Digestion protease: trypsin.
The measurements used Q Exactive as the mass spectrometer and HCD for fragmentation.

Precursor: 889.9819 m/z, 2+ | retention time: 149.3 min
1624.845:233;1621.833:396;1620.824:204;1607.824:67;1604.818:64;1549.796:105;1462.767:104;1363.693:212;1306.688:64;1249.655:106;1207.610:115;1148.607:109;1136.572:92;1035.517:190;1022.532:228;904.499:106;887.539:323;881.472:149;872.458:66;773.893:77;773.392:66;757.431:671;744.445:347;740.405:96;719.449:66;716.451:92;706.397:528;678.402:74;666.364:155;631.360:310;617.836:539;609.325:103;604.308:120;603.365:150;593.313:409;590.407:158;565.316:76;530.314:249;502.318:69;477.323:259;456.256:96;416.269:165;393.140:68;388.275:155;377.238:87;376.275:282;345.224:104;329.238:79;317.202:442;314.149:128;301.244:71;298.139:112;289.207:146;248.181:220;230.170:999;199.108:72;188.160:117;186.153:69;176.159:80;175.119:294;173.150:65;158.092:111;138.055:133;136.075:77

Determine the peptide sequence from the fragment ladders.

A precursor at m/z 889.9819 with charge 2+ means a neutral mass of 1777.949 Da.

Stepping through the y ions from the C-terminus, beginning from water plus a proton (19.018):
y1 175.119: +156.101 = R
y3 345.224: +170.105 = a gap (could be A + V, or G + L/I, in either order)
y(n) 757.431: +412.207 = a stretch of undetermined residues
y(n) 872.458: +115.027 = D
y(n) 1035.517: +163.059 = Y
y(n) 1148.607: +113.090 = L/I
y(n) 1249.655: +101.048 = T
y(n) 1363.693: +114.038 = N
y(n) 1462.767: +99.074 = V
End of the y ladder to MH+: 316.19 = S with the terminal +229.16

b series read N-terminus first; origin at a proton (1.007):
b1 317.202: +316.195 = S with the terminal +229.16
b2 416.269: +99.067 = V
b3 530.314: +114.045 = N
b4 631.360: +101.046 = T
b5 744.445: +113.085 = L/I
b7 1022.532: +278.087 = a gap (could be D + Y, or M + M(+15.99), in either order)
b8 1136.572: +114.040 = N
b9 1207.610: +71.038 = A
b10 1306.688: +99.078 = V

From b 1306.688, y 345.224 and the neutral mass: 128.05 = Q

Putting the steps together: [TMT6plex]-SVNTLYDNAVQ<gap 170.105>R. This is not a full sequence. I and L are not distinguished.

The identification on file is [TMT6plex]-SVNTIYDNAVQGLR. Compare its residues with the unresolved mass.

- GL: calculated 170.106, observed 170.105
Calculated mass 1777.953 Da; observed 1777.949 Da.

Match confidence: 99%
Ions assigned:
Y immonium	136.075
y1-NH3	158.092
y1	175.119
whole tag	230.170
a1	289.207
b1	317.202
y3	345.224
a2	388.275
internal YDN	393.140
b2	416.269
y4-NH3	456.256
a3	502.318
b3	530.314
a4	603.365
b4	631.360
a5	716.451
y7-NH3	740.405
b5	744.445
y7	757.431
y8	872.458
precursor-NH3++	881.472
b7	1022.532
y9	1035.517
b8	1136.572
y10	1148.607
b9	1207.610
y11	1249.655
b10	1306.688
y12	1363.693
y13	1462.767